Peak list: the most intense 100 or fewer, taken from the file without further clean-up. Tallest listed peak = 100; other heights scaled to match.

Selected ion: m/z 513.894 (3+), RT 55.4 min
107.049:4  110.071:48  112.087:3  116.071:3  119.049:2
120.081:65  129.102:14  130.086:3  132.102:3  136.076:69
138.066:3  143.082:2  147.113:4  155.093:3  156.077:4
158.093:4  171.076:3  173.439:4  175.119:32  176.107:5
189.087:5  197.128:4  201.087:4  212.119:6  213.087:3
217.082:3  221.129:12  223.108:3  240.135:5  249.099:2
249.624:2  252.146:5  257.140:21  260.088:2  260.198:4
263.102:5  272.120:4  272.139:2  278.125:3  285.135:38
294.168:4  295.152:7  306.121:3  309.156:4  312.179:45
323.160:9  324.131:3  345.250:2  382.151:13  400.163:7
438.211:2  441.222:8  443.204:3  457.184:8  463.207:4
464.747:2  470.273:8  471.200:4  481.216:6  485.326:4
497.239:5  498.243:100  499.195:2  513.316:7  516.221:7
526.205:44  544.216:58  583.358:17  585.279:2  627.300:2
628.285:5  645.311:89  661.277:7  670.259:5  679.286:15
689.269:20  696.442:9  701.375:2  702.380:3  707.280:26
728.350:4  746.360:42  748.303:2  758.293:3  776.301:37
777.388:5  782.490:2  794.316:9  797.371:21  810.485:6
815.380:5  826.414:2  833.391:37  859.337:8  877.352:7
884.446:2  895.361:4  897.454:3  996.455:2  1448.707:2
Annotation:
175.119 → y1
312.179 → y2
441.222 → y3
498.243 → y4
249.624 → y4++
645.311 → y5
323.160 → y5++
746.360 → y6
833.391 → y7
996.455 → y8
285.135 → b2
400.163 → b3
457.184 → b4
544.216 → b5
707.280 → b6
794.316 → b7
895.361 → b8
158.093 → y1-NH3
294.168 → y2-H2O
295.152 → y2-NH3
481.216 → y4-NH3
627.300 → y5-H2O
628.285 → y5-NH3
728.350 → y6-H2O
815.380 → y7-H2O
382.151 → b3-H2O
526.205 → b5-H2O
689.269 → b6-H2O
776.301 → b7-H2O
877.352 → b8-H2O
257.140 → a2
516.221 → a5
679.286 → a6
171.076 → internal ST-H2O
189.087 → internal ST
260.088 → internal DGS
263.102 → internal FD
306.121 → internal GEH-H2O
324.131 → internal GEH
471.200 → internal FGEH
110.071 → imm. H
112.087 → imm. R-NH3
120.081 → imm. F
136.076 → imm. Y
Possible identities:
* HFDGSYSTFGEHR (very high, 99%)
Bonds covered: 11 of 12; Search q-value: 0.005; Protein match: Alpha-2-macroglobulin (A2M, Q7SIH1); Location: 1057-1069; Taxon: Bos taurus

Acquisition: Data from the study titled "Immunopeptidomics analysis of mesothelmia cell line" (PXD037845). Sample species: Homo sapiens. Digestion: none; peptides measured without protease treatment. The experiment used Orbitrap Fusion as its mass spectrometer.